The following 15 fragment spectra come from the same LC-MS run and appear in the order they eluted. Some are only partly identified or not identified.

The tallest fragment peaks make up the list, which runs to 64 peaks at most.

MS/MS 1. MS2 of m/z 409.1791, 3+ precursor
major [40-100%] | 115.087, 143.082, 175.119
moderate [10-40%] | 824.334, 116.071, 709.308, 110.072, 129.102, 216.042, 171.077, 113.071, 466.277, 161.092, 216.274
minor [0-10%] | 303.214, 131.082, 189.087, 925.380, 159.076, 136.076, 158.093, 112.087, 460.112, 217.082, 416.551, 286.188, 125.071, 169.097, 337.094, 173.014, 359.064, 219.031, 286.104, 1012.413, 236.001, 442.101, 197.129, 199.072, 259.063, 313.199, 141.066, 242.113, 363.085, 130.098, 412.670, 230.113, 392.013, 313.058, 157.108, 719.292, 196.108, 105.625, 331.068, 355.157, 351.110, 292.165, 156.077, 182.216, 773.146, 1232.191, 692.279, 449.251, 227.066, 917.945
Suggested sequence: AAASTDY[Phospho]YKR (firm)
Mods: phosphorylation on Y7
Explained intensity: 75%
Bond coverage: 8 of 9
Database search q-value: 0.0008
Organism: Mus musculus
Precursor neutral mass: 1224.515 Da
Peak assignments: [(115.09, "a2"), (143.08, "b2"), (175.12, "y1"), (824.33, "y5"), (709.31, "y4"), (216.04, "Imm-Y(ph)"), (171.08, "int. ST-H2O"), (466.28, "y3"), (161.09, "int. ST-CO"), (303.21, "y2"), (131.08, "int. AS-CO"), (189.09, "int. ST"), (925.38, "y6"), (159.08, "int. AS"), (136.08, "Imm-Y"), (158.09, "y1-NH3"), (112.09, "Imm-R-NH3"), (460.11, "int. TDY[Phospho]"), (217.08, "int. TD"), (286.19, "y2-NH3"), (125.07, "b2-H2O"), (359.06, "int. DY[Phospho]"), (1012.41, "y7"), (442.10, "int. TDY[Phospho]-H2O"), (199.07, "int. TD-H2O"), (141.07, "int. AS-H2O"), (412.67, "y5++"), (230.11, "int. AAS"), (157.11, "y1-H2O"), (196.11, "b3-H2O"), (331.07, "int. DY[Phospho]-CO"), (355.16, "y4++"), (292.17, "int. YK"), (692.28, "y4-NH3"), (449.25, "y3-NH3")]

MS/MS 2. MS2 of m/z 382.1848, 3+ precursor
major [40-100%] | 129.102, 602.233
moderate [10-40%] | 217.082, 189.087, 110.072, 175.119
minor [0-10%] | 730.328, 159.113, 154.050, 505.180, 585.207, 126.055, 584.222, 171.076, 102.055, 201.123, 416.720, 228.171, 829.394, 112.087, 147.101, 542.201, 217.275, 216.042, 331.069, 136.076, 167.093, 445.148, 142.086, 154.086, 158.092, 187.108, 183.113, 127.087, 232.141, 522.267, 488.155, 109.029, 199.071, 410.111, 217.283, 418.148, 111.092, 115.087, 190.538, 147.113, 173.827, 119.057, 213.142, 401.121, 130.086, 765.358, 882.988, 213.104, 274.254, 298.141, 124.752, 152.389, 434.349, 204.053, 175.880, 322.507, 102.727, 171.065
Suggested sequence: VSEVKPSY[Phospho]R (firm)
Mods: phosphorylation on Y8
Explained intensity: 34%
Bond coverage: 7 of 8
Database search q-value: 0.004
Organism: Mus musculus
Precursor neutral mass: 1143.533 Da
Peak assignments: [(602.23, "y4"), (175.12, "y1"), (730.33, "y5"), (159.11, "a2"), (505.18, "y3"), (585.21, "y4-NH3"), (584.22, "y4-H2O"), (102.06, "Imm-E"), (829.39, "y6"), (112.09, "Imm-R-NH3"), (216.04, "Imm-Y(ph)"), (136.08, "Imm-Y"), (158.09, "y1-NH3"), (187.11, "b2"), (488.16, "y3-NH3"), (418.15, "y2"), (401.12, "y2-NH3"), (298.14, "b3-H2O")]

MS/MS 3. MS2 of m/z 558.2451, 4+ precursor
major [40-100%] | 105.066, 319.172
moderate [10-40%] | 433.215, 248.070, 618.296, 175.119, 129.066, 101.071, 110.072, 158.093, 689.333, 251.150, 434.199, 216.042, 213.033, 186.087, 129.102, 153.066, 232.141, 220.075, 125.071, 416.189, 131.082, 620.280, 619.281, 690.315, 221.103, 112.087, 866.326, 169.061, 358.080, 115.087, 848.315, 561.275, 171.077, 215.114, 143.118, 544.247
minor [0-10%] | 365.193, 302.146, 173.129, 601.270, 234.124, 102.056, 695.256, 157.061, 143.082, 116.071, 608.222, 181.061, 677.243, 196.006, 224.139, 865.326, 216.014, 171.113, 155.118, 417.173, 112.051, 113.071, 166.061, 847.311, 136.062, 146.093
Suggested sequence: SC[Carbamidomethyl]PS[Phospho]KLHNYSSTVAGQNSGR (speculative) / SC[Carbamidomethyl]PSKLHNY[Phospho]SSTVAGQNSGR (speculative) / SC[Carbamidomethyl]PSKLHNYS[Phospho]STVAGQNSGR (speculative) / SC[Carbamidomethyl]PSKLHNYSS[Phospho]TVAGQNSGR (speculative)
Precursor neutral mass: 2228.951 Da
Peak assignments, assuming the first: [(319.17, "y3"), (433.22, "y4"), (248.07, "b2"), (618.30, "y6"), (175.12, "y1"), (101.07, "Imm-Q"), (110.07, "Imm-H"), (158.09, "y1-NH3"), (689.33, "y7"), (232.14, "y2"), (220.08, "a2"), (416.19, "y4-NH3"), (112.09, "Imm-R-NH3"), (561.28, "y5"), (215.11, "y2-NH3"), (544.25, "y5-NH3"), (365.19, "int. LHN"), (302.15, "y3-NH3"), (601.27, "y6-NH3")]

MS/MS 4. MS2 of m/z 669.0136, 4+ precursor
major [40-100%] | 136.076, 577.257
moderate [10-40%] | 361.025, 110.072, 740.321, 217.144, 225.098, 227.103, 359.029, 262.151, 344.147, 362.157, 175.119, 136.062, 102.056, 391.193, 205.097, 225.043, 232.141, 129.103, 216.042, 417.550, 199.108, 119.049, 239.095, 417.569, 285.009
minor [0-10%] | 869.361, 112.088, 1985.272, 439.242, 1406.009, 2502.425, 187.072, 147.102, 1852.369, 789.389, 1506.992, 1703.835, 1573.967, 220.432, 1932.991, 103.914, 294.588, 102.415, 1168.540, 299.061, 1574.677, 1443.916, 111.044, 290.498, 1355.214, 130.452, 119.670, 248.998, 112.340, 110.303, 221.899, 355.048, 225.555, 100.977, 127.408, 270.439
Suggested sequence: SHHLAHY[Phospho]RAS[Phospho]EEEPEYGEESR (good)
Mods: phosphorylation on Y7 and phosphorylation on S10
Explained intensity: 50%
Bond coverage: 8 of 20
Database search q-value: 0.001
Organism: Mus musculus
Precursor neutral mass: 2672.025 Da
Peak assignments: [(136.08, "Imm-Y"), (577.26, "y5"), (110.07, "Imm-H"), (740.32, "y6"), (225.10, "b2"), (227.10, "int. EP"), (262.15, "y2"), (344.15, "b3-H2O"), (362.16, "b3"), (175.12, "y1"), (102.06, "Imm-E"), (391.19, "y3"), (216.04, "Imm-Y(ph)"), (199.11, "int. EP-CO"), (869.36, "y7"), (112.09, "Imm-R-NH3"), (187.07, "int. GE")]

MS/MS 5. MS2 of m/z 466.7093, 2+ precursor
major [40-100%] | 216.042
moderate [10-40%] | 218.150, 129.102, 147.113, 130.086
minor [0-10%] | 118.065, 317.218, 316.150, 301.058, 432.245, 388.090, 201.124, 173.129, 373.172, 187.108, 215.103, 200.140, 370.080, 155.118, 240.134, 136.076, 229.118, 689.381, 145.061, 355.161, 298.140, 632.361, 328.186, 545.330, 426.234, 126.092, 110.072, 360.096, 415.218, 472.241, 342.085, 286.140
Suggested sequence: Y[Phospho]GSLDVAK (firm)
Mods: phosphorylation on Y1
Explained intensity: 90%
Bond coverage: 7 of 7
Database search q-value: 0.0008
Organism: Mus musculus
Precursor neutral mass: 931.404 Da
Peak assignments: [(216.04, "a1"), (218.15, "y2"), (129.10, "y1-H2O"), (147.11, "y1"), (130.09, "y1-NH3"), (317.22, "y3"), (316.15, "int. SLD"), (301.06, "b2"), (432.25, "y4"), (388.09, "b3"), (201.12, "y2-NH3"), (373.17, "int. GSLD"), (187.11, "int. DV-CO"), (215.10, "int. DV"), (200.14, "y2-H2O"), (370.08, "b3-H2O"), (136.08, "Imm-Y"), (229.12, "int. LD"), (689.38, "y7"), (145.06, "int. GS"), (298.14, "int. SLD-H2O"), (632.36, "y6"), (328.19, "int. LDV"), (545.33, "y5"), (360.10, "a3"), (415.22, "y4-NH3"), (286.14, "int. DVA")]

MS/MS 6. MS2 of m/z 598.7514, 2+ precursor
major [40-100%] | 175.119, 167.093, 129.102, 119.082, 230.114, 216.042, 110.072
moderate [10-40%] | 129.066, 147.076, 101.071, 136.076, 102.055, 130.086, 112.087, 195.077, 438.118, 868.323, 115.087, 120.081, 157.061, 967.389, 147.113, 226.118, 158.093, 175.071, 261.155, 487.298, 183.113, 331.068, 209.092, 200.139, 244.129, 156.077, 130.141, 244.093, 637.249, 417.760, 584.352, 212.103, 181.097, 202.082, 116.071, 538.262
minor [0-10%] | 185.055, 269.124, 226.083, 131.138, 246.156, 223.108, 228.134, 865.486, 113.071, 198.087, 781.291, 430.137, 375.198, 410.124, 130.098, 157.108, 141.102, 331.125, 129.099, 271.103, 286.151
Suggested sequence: TQVSY[Phospho]YAER (good) / TQVSYY[Phospho]AER (speculative)
Mods: phosphorylation on Y5
Explained intensity: 33%
Bond coverage: 6 of 8
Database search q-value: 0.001
Organism: Mus musculus
Precursor neutral mass: 1195.488 Da
Peak assignments, assuming the first: [(175.12, "y1"), (230.11, "b2"), (216.04, "Imm-Y(ph)"), (101.07, "Imm-Q"), (136.08, "Imm-Y"), (102.06, "Imm-E"), (112.09, "Imm-R-NH3"), (868.32, "y6"), (967.39, "y7"), (158.09, "y1-NH3"), (212.10, "b2-H2O"), (538.26, "y4"), (781.29, "y5"), (430.14, "int. VSY[Phospho]"), (375.20, "y3"), (157.11, "y1-H2O"), (286.15, "y2-H2O")]

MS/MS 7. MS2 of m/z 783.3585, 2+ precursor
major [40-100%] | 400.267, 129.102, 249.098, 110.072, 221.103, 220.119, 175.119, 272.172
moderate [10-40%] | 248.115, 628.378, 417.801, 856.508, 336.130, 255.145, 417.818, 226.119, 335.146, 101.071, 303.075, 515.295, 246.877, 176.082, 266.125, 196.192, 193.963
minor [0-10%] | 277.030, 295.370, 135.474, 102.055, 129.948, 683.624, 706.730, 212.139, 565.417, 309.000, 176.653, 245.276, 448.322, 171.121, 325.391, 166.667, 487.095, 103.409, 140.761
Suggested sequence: QHSY[Phospho]DNILDKPR (fair) / QHS[Phospho]YDNILDKPR (speculative)
Organism: Mus musculus
Precursor neutral mass: 1564.702 Da
Peak assignments, assuming the first: [(400.27, "y3"), (249.10, "b2-NH3"), (110.07, "Imm-H"), (175.12, "y1"), (272.17, "y2"), (248.12, "b2-H2O"), (628.38, "y5"), (336.13, "b3-NH3"), (255.15, "y2-NH3"), (335.15, "b3-H2O"), (101.07, "a1"), (515.30, "y4"), (266.13, "b2")]

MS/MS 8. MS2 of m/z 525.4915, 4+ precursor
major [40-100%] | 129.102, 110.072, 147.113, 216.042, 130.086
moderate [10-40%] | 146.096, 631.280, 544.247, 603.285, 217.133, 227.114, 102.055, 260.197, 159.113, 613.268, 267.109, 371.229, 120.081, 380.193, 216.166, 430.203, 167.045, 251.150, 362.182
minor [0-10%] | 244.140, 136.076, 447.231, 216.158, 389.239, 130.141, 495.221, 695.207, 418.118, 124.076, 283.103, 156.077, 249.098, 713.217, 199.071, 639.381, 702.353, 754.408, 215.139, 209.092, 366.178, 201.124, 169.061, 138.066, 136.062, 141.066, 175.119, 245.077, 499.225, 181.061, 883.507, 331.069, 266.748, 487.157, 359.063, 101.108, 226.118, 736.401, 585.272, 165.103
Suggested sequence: SREGNSVEDY[Phospho]KDLHELK (firm)
Mods: phosphorylation on Y10
Explained intensity: 66%
Bond coverage: 9 of 16
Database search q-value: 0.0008
Organism: Mus musculus
Precursor neutral mass: 2097.937 Da
Peak assignments: [(129.10, "y1-H2O"), (110.07, "Imm-H"), (147.11, "y1"), (216.04, "Imm-Y(ph)"), (130.09, "y1-NH3"), (631.28, "b6"), (544.25, "b5"), (603.29, "a6"), (227.11, "b2-NH3"), (102.06, "Imm-E"), (260.20, "y2"), (613.27, "b6-H2O"), (371.23, "y3-H2O"), (380.19, "int. LHE"), (430.20, "b4"), (362.18, "int. LHE-H2O"), (244.14, "b2"), (136.08, "Imm-Y"), (389.24, "y3"), (495.22, "int. DLHE"), (639.38, "y5"), (754.41, "y6"), (366.18, "int. DLH"), (487.16, "int. DY[Phospho]K"), (101.11, "Imm-K"), (736.40, "y6-H2O")]

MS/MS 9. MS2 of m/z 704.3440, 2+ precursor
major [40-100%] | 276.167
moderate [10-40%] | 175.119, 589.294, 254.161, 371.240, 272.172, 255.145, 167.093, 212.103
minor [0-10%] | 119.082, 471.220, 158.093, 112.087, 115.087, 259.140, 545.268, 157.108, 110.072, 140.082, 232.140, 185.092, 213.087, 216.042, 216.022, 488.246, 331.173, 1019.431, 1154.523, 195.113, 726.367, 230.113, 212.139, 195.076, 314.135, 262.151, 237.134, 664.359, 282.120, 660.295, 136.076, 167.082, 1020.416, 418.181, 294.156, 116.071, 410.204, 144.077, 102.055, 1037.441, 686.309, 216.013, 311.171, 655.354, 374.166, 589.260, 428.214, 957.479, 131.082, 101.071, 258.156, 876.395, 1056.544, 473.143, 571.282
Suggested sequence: RPGPGTLY[Phospho]DVPR (fair) / RPGPGT[Phospho]LYDVPR (speculative)
Organism: Mus musculus
Precursor neutral mass: 1406.673 Da
Peak assignments, assuming the first: [(175.12, "y1"), (254.16, "b2"), (371.24, "y3"), (272.17, "y2"), (255.15, "y2-NH3"), (212.10, "int. GPG"), (158.09, "y1-NH3"), (112.09, "Imm-R-NH3"), (157.11, "y1-H2O"), (216.04, "Imm-Y(ph)"), (1019.43, "b9-H2O"), (1154.52, "y10"), (237.13, "b2-NH3"), (136.08, "Imm-Y"), (1020.42, "b9-NH3"), (294.16, "b3-NH3"), (410.20, "int. PGPGT"), (1037.44, "b9"), (655.35, "precursor-H3PO4++")]

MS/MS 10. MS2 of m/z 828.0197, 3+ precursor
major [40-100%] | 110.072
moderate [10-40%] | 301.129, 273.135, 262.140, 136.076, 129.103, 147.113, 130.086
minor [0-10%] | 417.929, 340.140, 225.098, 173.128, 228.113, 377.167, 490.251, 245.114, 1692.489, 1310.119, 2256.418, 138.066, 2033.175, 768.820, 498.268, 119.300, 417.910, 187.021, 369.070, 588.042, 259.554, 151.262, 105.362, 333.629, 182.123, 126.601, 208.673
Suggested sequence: HYTVGSY[Phospho]DSLTSHSDYVIDDK (speculative) / HYTVGSYDSLTSHS[Phospho]DYVIDDK (speculative) / HYTVGSYDSLTSHSDY[Phospho]VIDDK (speculative) / HYTVGSYDSLTS[Phospho]HSDYVIDDK (speculative)
Precursor neutral mass: 2481.037 Da
Peak assignments, assuming the first: [(110.07, "Imm-H"), (301.13, "b2"), (273.14, "a2"), (262.14, "y2"), (136.08, "Imm-Y"), (129.10, "y1-H2O"), (147.11, "y1"), (130.09, "y1-NH3"), (225.10, "int. SH"), (377.17, "y3"), (490.25, "y4"), (245.11, "y2-NH3")]

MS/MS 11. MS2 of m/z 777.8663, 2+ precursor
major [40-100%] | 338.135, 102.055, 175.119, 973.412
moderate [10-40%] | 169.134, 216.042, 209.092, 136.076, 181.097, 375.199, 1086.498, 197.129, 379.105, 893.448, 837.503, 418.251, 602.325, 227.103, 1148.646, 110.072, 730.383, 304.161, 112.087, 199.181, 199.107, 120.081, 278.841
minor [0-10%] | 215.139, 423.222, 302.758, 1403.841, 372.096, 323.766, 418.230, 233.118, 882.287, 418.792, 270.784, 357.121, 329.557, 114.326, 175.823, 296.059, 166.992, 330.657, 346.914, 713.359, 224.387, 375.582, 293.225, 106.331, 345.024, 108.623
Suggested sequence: EPELLY[Phospho]QNIAER (firm)
Mods: phosphorylation on Y6
Explained intensity: 58%
Bond coverage: 8 of 11
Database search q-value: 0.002
Organism: Mus musculus
Precursor neutral mass: 1553.718 Da
Peak assignments: [(338.14, "b3-H2O"), (102.06, "a1"), (175.12, "y1"), (973.41, "y7"), (216.04, "Imm-Y(ph)"), (209.09, "b2-H2O"), (136.08, "Imm-Y"), (375.20, "y3"), (1086.50, "y8"), (602.33, "y5"), (227.10, "b2"), (730.38, "y6"), (304.16, "y2"), (112.09, "Imm-R-NH3"), (199.11, "a2"), (372.10, "int. Y[Phospho]Q"), (357.12, "int. LY[Phospho]"), (713.36, "y6-NH3")]

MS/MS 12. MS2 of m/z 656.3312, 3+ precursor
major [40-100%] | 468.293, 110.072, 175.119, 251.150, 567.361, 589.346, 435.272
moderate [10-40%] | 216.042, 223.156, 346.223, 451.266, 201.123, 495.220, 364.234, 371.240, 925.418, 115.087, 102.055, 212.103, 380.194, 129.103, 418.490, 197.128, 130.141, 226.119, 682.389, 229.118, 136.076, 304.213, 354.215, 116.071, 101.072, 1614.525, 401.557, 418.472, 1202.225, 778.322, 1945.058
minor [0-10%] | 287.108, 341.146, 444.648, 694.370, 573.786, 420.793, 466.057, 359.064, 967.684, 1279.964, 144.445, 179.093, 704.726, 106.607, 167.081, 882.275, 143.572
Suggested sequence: HLLAPGPQDIY[Phospho]DVPPVR (firm)
Mods: phosphorylation on Y11
Explained intensity: 73%
Bond coverage: 10 of 16
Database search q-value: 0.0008
Organism: Mus musculus
Precursor neutral mass: 1965.972 Da
Peak assignments: [(468.29, "y4"), (110.07, "Imm-H"), (175.12, "y1"), (251.15, "b2"), (567.36, "y5"), (589.35, "b6"), (435.27, "b4"), (216.04, "Imm-Y(ph)"), (223.16, "a2"), (346.22, "b3-H2O"), (451.27, "y4-NH3"), (201.12, "int. DI-CO"), (495.22, "int. PGPQD"), (364.23, "b3"), (371.24, "y3"), (925.42, "y7"), (380.19, "int. PGPQ"), (197.13, "int. VP"), (226.12, "int. PQ"), (682.39, "y6"), (229.12, "int. DI"), (136.08, "Imm-Y"), (354.22, "y3-NH3"), (101.07, "Imm-Q"), (341.15, "int. PQD"), (359.06, "int. Y[Phospho]D")]

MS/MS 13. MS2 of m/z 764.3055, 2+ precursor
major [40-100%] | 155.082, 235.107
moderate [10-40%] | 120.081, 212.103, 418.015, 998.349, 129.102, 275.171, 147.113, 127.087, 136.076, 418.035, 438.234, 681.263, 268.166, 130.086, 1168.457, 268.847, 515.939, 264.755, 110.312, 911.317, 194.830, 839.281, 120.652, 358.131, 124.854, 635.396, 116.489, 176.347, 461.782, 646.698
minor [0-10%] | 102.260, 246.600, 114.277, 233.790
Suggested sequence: DFPGLSDDY[Phospho]YGAK (good) / DFPGLSDDYY[Phospho]GAK (speculative)
Mods: phosphorylation on Y9
Explained intensity: 44%
Bond coverage: 7 of 12
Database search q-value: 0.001
Organism: Mus musculus
Precursor neutral mass: 1526.596 Da
Peak assignments, assuming the first: [(235.11, "a2"), (120.08, "Imm-F"), (998.35, "y8"), (129.10, "y1-H2O"), (275.17, "y3"), (147.11, "y1"), (136.08, "Imm-Y"), (438.23, "y4"), (681.26, "y5"), (268.17, "int. PGL"), (130.09, "y1-NH3"), (1168.46, "y10"), (911.32, "y7")]

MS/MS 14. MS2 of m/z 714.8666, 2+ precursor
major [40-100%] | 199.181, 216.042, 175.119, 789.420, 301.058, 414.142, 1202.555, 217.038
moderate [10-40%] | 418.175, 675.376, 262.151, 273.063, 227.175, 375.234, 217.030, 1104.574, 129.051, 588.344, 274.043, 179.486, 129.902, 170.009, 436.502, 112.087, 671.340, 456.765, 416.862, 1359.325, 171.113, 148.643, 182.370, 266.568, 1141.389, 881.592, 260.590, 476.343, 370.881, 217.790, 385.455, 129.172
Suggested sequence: ILGY[Phospho]LNSNVLSR (firm)
Mods: phosphorylation on Y4
Explained intensity: 50%
Bond coverage: 7 of 11
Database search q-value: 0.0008
Organism: Mus musculus
Precursor neutral mass: 1427.719 Da
Peak assignments: [(199.18, "a2"), (216.04, "Imm-Y(ph)"), (175.12, "y1"), (789.42, "y7"), (414.14, "int. LGY[Phospho]"), (1202.56, "y10"), (675.38, "y6"), (262.15, "y2"), (227.18, "b2"), (375.23, "y3"), (588.34, "y5"), (112.09, "Imm-R-NH3")]

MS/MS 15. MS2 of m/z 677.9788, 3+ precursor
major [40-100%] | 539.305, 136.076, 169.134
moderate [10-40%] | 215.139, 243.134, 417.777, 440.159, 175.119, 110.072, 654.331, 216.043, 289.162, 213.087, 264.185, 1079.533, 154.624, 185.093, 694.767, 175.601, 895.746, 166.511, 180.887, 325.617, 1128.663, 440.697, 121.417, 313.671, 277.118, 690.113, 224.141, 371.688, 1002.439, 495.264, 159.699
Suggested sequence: IEDPVY[Phospho]GVYYVDHINR (fair) / IEDPVYGVY[Phospho]YVDHINR (speculative)
Organism: Mus musculus
Precursor neutral mass: 2030.915 Da
Peak assignments, assuming the first: [(539.31, "y4"), (136.08, "Imm-Y"), (215.14, "a2"), (243.13, "b2"), (440.16, "int. PVY[Phospho]"), (175.12, "y1"), (110.07, "Imm-H"), (654.33, "y5"), (216.04, "Imm-Y(ph)"), (289.16, "y2"), (213.09, "int. DP"), (1079.53, "y8"), (185.09, "int. DP-CO")]

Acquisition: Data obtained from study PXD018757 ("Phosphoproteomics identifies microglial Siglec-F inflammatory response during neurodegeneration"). The origin of the sample is Mus musculus. Sample conditions: method: TMT labelled, phosphopeptide enrichment, LC-MS/MS; extract: phosphotyrosine enrichment. Cleavage enzyme: trypsin. Fragmented by HCD.